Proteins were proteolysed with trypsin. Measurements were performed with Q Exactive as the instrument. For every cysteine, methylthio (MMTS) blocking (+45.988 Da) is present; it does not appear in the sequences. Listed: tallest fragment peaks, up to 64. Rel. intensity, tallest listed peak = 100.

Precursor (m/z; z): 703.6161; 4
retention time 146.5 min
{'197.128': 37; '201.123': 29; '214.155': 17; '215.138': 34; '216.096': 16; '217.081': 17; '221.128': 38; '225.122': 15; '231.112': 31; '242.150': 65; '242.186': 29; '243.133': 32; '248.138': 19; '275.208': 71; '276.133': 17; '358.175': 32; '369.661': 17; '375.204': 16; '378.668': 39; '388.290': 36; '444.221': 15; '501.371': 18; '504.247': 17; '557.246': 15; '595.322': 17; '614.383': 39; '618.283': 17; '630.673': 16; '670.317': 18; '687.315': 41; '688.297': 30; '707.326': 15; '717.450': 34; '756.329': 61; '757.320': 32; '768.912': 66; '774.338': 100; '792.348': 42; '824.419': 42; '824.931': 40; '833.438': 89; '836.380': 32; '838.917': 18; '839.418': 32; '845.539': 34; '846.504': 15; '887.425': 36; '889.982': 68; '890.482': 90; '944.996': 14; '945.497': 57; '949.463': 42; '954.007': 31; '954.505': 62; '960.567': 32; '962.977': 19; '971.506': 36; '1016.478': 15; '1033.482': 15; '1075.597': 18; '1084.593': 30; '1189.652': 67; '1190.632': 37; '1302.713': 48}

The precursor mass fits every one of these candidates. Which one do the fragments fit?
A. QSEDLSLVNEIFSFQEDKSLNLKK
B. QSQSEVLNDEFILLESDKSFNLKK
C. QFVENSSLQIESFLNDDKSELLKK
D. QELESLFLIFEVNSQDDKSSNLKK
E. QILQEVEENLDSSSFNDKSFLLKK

Answer: C (QFVENSSLQIESFLNDDKSELLKK). The number of matched b and y ions is 3 for A, 3 for B, 20 for C, 3 for D and 4 for E.

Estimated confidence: near certain
Annotation: 275.208 (y(2)), 388.290 (y(3)), 501.371 (y(4)), 717.450 (y(6)), 845.539 (y(7)), 960.567 (y(8)), 1075.597 (y(9)), 1189.652 (y(10)), 595.322 (y(10)^2), 1302.713 (y(11)), 768.912 (y(13)^2), 833.438 (y(14)^2), 889.982 (y(15)^2), 954.007 (y(16)^2), 276.133 (b(2)), 375.204 (b(3)), 504.247 (b(4)), 618.283 (b(5)), 792.348 (b(7)), 1033.482 (b(9)), 824.419 (y(14)-H2O^2), 824.931 (y(14)-NH3^2), 944.996 (y(16)-H2O^2), 945.497 (y(16)-NH3^2), 358.175 (b(3)-NH3), 687.315 (b(6)-H2O), 688.297 (b(6)-NH3), 774.338 (b(7)-H2O), 887.425 (b(8)-H2O), 1016.478 (b(9)-NH3), 248.138 (a(2)), 201.123 (int SL), 214.155 (int LQ-CO), 215.138 (int IE-CO), 217.081 (int ES), 225.122 (int IE-H2O), 242.150 (int LQ), 242.186 (int LK), 243.133 (int IE), 890.482 (y(15)^2 13C), 954.505 (y(16)^2 13C)